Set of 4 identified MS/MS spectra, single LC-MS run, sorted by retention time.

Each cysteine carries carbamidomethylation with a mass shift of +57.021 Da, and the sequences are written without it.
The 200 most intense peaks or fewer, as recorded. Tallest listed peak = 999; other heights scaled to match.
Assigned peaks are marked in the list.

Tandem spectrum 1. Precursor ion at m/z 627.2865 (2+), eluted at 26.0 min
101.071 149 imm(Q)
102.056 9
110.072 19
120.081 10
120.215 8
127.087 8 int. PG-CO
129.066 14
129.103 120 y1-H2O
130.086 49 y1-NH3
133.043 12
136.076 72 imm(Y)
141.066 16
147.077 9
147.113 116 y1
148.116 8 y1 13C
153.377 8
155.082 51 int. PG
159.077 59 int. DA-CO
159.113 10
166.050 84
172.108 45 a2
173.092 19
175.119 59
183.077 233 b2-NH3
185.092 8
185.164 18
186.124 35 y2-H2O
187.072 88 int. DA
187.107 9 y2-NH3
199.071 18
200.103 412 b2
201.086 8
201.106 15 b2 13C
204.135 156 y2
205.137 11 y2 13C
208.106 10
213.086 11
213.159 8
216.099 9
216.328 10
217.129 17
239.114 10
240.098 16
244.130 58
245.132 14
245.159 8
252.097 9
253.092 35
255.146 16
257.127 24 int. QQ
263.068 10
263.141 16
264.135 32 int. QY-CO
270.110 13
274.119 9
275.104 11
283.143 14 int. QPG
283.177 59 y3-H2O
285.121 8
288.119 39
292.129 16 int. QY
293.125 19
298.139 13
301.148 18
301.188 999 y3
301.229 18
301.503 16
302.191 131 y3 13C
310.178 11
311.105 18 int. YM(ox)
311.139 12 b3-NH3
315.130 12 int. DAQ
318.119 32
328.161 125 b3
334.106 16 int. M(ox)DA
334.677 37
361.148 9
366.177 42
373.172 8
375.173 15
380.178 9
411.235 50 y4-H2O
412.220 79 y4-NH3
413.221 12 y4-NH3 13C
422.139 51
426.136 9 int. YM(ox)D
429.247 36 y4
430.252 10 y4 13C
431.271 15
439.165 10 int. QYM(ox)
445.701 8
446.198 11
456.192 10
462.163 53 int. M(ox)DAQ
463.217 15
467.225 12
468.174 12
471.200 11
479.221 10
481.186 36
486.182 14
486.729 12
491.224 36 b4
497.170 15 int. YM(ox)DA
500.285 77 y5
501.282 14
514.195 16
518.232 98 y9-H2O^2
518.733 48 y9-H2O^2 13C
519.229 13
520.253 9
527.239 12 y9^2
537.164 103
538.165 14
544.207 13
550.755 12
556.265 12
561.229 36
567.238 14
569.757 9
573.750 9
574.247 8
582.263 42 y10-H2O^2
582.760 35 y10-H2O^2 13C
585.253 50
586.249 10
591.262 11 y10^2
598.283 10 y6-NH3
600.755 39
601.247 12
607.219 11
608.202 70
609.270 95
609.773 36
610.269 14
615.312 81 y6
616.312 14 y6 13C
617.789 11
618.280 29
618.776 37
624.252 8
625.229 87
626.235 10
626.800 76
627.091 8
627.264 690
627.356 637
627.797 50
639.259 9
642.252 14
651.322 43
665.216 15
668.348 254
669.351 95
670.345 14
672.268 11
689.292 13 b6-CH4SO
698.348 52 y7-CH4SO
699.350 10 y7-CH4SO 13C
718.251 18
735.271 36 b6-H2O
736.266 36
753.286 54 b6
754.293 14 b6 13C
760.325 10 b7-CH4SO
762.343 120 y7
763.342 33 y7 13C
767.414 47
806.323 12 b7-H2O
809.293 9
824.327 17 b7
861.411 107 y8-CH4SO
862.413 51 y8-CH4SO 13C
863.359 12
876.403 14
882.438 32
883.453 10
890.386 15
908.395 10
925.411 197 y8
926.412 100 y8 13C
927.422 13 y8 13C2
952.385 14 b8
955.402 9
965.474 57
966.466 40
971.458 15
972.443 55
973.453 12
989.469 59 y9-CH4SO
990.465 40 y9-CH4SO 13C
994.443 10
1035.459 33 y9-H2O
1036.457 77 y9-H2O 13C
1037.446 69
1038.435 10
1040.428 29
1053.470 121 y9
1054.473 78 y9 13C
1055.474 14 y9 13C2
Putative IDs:
#1 AQQYM(ox)DAQPGK selected as M+1, 99%
Calculated monoisotopic mass: 1251.5554 Da
Protein match: Gem nuclear organelle associated protein 8 (GEMIN8, A0A8V0X5C0)
Position in protein: 88-98
Species: Gallus gallus
Measured neutral mass: 1252.558 Da (M+1 peak)
Residues whose order the peaks leave open: none

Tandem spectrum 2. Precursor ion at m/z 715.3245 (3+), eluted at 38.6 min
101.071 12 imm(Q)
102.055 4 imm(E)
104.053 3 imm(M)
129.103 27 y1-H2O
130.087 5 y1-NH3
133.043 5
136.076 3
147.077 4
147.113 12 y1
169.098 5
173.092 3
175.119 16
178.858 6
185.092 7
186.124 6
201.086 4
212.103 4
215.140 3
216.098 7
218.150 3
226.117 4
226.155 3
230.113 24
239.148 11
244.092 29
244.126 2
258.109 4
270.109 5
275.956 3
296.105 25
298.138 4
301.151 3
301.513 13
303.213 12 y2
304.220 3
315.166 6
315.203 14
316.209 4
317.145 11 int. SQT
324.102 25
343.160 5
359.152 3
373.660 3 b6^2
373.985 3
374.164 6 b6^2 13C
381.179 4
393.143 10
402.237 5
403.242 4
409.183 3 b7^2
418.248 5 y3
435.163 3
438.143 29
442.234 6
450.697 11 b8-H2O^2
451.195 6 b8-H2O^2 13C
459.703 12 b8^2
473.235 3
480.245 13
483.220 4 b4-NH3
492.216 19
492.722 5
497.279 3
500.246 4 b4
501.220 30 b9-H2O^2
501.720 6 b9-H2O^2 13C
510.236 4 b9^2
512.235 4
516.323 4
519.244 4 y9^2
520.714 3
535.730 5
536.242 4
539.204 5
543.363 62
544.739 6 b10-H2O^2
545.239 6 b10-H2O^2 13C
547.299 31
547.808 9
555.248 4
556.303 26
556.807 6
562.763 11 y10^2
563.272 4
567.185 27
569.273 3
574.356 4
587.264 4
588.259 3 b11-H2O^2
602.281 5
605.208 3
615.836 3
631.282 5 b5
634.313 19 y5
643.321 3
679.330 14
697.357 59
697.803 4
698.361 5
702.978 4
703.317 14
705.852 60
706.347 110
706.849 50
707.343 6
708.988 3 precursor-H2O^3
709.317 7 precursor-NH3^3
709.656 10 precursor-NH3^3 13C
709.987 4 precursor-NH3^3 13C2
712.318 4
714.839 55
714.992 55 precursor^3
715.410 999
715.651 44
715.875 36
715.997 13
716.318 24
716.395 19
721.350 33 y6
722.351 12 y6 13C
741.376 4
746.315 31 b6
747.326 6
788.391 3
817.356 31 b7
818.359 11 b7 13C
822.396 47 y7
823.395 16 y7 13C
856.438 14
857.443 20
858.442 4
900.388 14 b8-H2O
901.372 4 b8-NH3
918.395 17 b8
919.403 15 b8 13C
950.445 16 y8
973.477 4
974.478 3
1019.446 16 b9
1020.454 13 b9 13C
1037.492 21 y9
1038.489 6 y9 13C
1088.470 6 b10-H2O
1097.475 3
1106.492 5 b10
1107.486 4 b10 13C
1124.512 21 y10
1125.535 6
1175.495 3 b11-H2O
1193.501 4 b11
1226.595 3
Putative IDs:
#1 REDVMDATTSSQTSSEDRK selected as M+1, 99%
Calculated monoisotopic mass: 2141.9495 Da
Protein match: Cytochrome b-c1 complex subunit Rieske, mitochondrial (UQCRFS1, Q5ZLR5)
Position in protein: 91-109
Species: Gallus gallus
Measured neutral mass: 2142.952 Da (M+1 peak)
Residues whose order the peaks leave open: R1-V4, S15-E16

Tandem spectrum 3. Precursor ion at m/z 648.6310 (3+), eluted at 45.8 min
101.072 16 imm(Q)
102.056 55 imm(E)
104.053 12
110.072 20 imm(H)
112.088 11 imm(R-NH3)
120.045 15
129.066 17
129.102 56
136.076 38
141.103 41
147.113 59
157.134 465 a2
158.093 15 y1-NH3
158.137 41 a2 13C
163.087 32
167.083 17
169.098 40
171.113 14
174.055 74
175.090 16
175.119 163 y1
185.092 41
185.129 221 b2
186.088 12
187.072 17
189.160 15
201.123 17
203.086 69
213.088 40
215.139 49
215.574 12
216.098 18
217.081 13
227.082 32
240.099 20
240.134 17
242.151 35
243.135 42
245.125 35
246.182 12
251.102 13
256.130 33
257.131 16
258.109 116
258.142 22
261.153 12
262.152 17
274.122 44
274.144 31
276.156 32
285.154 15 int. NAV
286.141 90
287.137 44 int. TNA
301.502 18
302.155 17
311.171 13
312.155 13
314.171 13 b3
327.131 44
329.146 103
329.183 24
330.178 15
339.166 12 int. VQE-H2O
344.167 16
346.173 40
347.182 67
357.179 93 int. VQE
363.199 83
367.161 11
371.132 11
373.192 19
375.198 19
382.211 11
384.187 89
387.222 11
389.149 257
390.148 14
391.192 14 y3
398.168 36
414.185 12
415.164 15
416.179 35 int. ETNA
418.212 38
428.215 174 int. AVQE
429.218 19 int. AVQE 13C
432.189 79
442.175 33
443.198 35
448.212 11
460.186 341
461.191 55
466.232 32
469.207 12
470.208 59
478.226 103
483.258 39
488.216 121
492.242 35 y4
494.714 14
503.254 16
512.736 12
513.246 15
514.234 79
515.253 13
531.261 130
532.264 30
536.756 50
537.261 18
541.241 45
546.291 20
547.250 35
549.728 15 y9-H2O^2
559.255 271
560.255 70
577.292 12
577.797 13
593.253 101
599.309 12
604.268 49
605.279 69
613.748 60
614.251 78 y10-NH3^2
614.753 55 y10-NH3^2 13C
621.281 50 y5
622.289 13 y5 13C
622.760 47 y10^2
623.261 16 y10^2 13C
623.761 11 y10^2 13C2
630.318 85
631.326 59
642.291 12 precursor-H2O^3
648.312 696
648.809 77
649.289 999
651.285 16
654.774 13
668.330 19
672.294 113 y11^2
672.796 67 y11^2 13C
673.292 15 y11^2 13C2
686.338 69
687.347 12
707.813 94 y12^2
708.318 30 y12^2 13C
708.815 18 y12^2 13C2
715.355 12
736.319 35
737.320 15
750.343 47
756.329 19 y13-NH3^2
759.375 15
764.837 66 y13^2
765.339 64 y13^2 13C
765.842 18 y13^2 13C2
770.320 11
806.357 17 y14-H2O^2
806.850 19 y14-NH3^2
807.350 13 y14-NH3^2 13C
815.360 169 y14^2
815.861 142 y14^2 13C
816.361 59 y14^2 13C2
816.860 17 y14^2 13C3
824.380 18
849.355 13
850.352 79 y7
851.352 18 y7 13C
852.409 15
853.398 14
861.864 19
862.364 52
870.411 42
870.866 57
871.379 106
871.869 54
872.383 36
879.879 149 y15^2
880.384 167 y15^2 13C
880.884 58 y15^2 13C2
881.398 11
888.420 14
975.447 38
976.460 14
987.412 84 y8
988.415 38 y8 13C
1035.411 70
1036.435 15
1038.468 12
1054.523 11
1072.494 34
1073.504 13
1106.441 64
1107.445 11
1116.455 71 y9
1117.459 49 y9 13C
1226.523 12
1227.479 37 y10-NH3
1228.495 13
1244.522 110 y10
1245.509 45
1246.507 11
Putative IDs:
#1 ALETNAVQEHNDETTDR selected as M+1, 99%
Calculated monoisotopic mass: 1941.8664 Da
Protein match: Marker of proliferation Ki-67 (MKI67, A0A8V0XI12)
Position in protein: 548-564
Species: Gallus gallus
Measured neutral mass: 1942.871 Da (M+1 peak)
Residues whose order the peaks leave open: A1-L2, N11-D12, T15-D16

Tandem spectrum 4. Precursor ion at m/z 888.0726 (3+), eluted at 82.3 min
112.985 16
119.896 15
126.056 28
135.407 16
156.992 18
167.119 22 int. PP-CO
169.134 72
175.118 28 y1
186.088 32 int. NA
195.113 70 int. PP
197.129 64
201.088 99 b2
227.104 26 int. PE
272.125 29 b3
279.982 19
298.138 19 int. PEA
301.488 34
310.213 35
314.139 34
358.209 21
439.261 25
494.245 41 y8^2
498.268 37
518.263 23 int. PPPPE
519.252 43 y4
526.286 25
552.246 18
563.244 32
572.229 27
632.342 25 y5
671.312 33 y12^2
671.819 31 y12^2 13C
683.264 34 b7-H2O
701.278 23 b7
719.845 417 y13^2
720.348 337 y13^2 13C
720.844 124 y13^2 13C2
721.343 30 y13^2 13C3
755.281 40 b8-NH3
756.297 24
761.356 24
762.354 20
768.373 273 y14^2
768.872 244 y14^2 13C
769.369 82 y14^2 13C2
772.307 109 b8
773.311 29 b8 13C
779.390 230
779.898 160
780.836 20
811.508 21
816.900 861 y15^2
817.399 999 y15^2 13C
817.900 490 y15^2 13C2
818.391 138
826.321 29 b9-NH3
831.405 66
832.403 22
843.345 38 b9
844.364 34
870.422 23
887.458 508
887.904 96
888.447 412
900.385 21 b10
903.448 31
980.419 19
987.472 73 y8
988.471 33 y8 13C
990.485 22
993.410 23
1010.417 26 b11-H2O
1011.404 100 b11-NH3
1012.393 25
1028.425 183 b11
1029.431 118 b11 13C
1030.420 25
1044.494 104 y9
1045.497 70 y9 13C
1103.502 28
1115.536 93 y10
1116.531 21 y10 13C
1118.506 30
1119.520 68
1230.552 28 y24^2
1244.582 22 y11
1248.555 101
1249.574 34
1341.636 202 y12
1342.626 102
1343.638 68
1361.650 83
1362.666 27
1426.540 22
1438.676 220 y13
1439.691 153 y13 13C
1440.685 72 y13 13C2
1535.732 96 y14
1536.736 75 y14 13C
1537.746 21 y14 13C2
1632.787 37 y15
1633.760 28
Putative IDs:
#1 AEAEEGNAAGQPPPPEAGPEELSQER selected as M+2, 99%
Calculated monoisotopic mass: 2659.1998 Da
Protein match: Ligand dependent nuclear receptor corepressor (LCOR, A0A8V0ZG35)
Position in protein: 1162-1187
Species: Gallus gallus
Measured neutral mass: 2661.196 Da (M+2 peak)
Residues whose order the peaks leave open: A1-E2, E4-N7, P19-E21, S23-E25

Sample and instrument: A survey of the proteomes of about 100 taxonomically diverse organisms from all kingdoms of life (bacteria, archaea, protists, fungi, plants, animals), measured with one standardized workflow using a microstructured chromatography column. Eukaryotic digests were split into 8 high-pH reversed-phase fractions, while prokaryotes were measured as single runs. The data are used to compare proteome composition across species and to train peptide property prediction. Sample conditions: organism: Gallus gallus; fraction: high-pH fraction 7. For digestion, trypsin was used. These are HCD spectra acquired on Q Exactive.